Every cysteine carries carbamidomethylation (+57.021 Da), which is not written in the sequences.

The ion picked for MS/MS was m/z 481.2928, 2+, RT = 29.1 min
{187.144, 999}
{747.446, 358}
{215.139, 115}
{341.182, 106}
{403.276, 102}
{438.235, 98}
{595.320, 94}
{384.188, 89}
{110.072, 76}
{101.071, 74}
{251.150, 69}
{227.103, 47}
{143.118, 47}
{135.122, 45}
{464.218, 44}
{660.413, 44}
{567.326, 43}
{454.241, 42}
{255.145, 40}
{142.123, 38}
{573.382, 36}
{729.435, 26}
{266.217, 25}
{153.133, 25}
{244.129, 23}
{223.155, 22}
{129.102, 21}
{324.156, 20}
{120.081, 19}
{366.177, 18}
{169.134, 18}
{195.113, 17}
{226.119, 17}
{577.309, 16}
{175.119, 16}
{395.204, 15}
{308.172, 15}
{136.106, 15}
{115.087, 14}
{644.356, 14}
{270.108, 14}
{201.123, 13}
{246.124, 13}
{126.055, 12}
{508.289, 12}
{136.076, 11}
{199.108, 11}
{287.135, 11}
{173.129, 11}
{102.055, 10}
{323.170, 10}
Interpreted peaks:
153.13 → y1 +K[Label:13C(6)]
266.22 → y2 +L
403.28 → y3 +H
573.38 → y5 +GI
660.41 → y6 +S
747.45 → y7 +S
215.14 → b2 +TI
135.12 → y1-H2O
136.11 → y1-NH3
729.44 → y7-H2O
187.14 → a2
173.13 → IS-CO internal
201.12 → IS internal
223.16 → IH-CO internal
251.15 → IH internal
308.17 → GIH internal
395.20 → SGIH internal
110.07 → imm H
Peptide matches:
1) TISSGIHLK[Label:13C(6)]	0.99
Error: +1.1 ppm
Share of listed intensity explained: 65%
Protein match: Platelet factor 4 (Pf4, Q9Z126)
Position in protein: 49-57
Protein's organism: Mus musculus
Neutral mass: 960.571 Da

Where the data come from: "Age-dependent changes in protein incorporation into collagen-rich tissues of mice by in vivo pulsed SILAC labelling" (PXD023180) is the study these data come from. Sample source (organism): Mus musculus. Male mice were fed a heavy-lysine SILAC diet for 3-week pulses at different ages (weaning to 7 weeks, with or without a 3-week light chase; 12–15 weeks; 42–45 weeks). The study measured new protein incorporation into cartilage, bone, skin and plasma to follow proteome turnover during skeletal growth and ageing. Experimental condition: treatment: pulsed SILAC heavy lysine diet. The proteins underwent trypsin digestion. These are HCD spectra.